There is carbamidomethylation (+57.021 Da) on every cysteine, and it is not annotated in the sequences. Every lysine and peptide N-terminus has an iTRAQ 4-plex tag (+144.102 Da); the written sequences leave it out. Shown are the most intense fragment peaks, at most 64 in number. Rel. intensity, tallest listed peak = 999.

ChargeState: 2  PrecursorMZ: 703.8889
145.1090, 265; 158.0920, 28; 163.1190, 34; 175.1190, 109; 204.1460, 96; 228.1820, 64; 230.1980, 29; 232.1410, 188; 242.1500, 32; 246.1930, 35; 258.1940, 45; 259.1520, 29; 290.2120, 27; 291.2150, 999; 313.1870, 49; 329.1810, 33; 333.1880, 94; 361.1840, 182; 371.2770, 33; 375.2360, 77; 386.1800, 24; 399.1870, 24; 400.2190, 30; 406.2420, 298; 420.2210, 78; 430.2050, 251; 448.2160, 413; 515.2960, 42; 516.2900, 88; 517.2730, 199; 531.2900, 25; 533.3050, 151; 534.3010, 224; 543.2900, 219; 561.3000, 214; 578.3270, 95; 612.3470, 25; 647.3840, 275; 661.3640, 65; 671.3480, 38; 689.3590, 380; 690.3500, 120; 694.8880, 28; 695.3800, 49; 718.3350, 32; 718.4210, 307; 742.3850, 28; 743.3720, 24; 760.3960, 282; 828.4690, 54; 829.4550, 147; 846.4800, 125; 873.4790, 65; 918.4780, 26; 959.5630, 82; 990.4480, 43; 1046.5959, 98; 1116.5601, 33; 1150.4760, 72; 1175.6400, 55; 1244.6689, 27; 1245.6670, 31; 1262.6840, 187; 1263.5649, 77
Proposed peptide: SESLQALQDK, near certain
Elemental formula: C54[13C]6H103N15[15N]2O21
Calculated monoisotopic mass: 1405.7656 Da
Mass error: -1.7 ppm
Intensity explained: 82%
Cleavages seen: 9 of 9
From protein: Mitochondria-eating protein (Spata18, Q0P557)
Order not shown by the fragments: none
Fragment ions: 291.2150 [y1] | 406.2420 [y2] | 534.3010 [y3] | 647.3840 [y4] | 718.4210 [y5] | 846.4800 [y6] | 959.5630 [y7] | 1046.5959 [y8] | 1175.6400 [y9] | 232.1410 [b1] | 361.1840 [b2] | 448.2160 [b3] | 561.3000 [b4] | 689.3590 [b5] | 760.3960 [b6] | 873.4790 [b7] | 1116.5601 [b9] | 516.2900 [y3-H2O] | 517.2730 [y3-NH3] | 828.4690 [y6-H2O] | 829.4550 [y6-NH3] | 430.2050 [b3-H2O] | 543.2900 [b4-H2O] | 671.3480 [b5-H2O] | 742.3850 [b6-H2O] | 743.3720 [b6-NH3] | 204.1460 [a1] | 333.1880 [a2] | 420.2210 [a3] | 533.3050 [a4] | 661.3640 [a5] | 694.8880 [precursor-H2O^2] | 695.3800 [precursor-NH3^2] | 242.1500 [int(LQ)] | 313.1870 [int(LQA)] | 329.1810 [int(SLQ)] | 400.2190 [int(SLQA)] | 145.1090 [whole tag]

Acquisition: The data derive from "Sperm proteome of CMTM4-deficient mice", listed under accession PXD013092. Biological source: Mus musculus. Sample conditions: material: sperm; itraq mix: Cmtm4 knockout and wild type. Proteolytic enzyme: trypsin. The measurements were made on Q Exactive.